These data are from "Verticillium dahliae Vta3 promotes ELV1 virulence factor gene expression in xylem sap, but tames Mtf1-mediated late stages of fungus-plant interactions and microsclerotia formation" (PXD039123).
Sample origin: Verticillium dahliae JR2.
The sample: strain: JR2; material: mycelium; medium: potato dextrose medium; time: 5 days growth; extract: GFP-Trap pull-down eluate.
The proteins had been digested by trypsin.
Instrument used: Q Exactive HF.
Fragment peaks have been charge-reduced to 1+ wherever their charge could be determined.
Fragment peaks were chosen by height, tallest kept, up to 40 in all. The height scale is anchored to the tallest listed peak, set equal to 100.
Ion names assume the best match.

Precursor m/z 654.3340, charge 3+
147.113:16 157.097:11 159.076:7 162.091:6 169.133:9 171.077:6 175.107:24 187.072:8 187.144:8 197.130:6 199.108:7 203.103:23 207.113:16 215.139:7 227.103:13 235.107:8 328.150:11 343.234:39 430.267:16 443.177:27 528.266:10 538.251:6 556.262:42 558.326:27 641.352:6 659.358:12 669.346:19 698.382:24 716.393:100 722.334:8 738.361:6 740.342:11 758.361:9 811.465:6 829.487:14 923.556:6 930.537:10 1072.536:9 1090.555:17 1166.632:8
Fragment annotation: y(1) +K = 147.113, y(3) +PV = 343.234, y(4) +S = 430.267, y(6) +GA = 558.326, y(8) +GT = 716.393, y(9) +L = 829.487, y(10) +T = 930.537, y(11) +C(+57.02) = 1090.555, b(2) +TT = 203.103, b(7) = 758.361, y(8)-H2O = 698.382, y(9)-H2O = 811.465, y(11)-H2O = 1072.536, b(7)-H2O = 740.342, a(2) = 175.107, int(GT) = 159.076, int(PV-CO) = 169.133, int(TL-CO) = 187.144, int(PV) = 197.130, int(TP) = 199.108, int(TL) = 215.139, int(PE) = 227.103, int(TPE) = 328.150, int(PETD) = 443.177, int(PETDL) = 556.262, int(PETDLI) = 669.346
Peptide matches:
1. TTPETDLIC(+57.02)TLGTGASPVK	0.99
Modifications: carbamidomethylation on C9; Molecular formula: C83H141N21O31S; Precursor error: -1.1 ppm; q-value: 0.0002; Protein's organism: Verticillium dahliae